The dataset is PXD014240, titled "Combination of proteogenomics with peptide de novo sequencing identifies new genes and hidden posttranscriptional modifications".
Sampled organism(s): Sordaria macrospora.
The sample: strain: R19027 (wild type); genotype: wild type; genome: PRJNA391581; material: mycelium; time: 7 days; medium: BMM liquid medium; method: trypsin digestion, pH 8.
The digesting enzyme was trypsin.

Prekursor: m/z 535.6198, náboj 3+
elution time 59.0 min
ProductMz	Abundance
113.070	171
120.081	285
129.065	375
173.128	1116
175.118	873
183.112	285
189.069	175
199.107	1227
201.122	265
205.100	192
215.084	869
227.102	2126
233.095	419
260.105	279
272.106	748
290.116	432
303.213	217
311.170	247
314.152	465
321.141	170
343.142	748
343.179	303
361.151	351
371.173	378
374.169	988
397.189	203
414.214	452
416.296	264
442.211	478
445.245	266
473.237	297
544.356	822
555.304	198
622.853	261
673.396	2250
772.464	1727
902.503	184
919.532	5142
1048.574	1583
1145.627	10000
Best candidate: AGMTVPEFVEQLKR
Confidence: near certain, 99%
Molecular formula: C71H117N19O21S
Monoisotopic mass: 1603.8392 Da
Precursor error: -1.0 ppm
Bond coverage: 12 of 13
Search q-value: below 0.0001
Protein match: Translocation protein SEC62 (SMACR_01015, A0A8S8ZUW4)
Location: 41-54
Protein's organism: Sordaria macrospora
Fragment matches: 120.081 imm. F | 129.065 b2 | 173.128 int TV-CO | 175.118 y1 | 183.112 int TV-H2O | 189.069 int GM | 199.107 int PE-CO | 201.122 int TV | 205.100 int MT-CO | 215.084 int MT-H2O | 227.102 int PE | 233.095 int MT | 260.105 b3 | 272.106 int GMT-H2O | 290.116 int GMT | 303.213 y2 | 343.142 b4-H2O | 361.151 b4 | 374.169 int PEF | 416.296 y3 | 442.211 b5-H2O | 473.237 int VPEF | 544.356 y4 | 622.853 y10^2+ | 673.396 y5 | 772.464 y6 | 902.503 y7-NH3 | 919.532 y7 | 1048.574 y8 | 1145.627 y9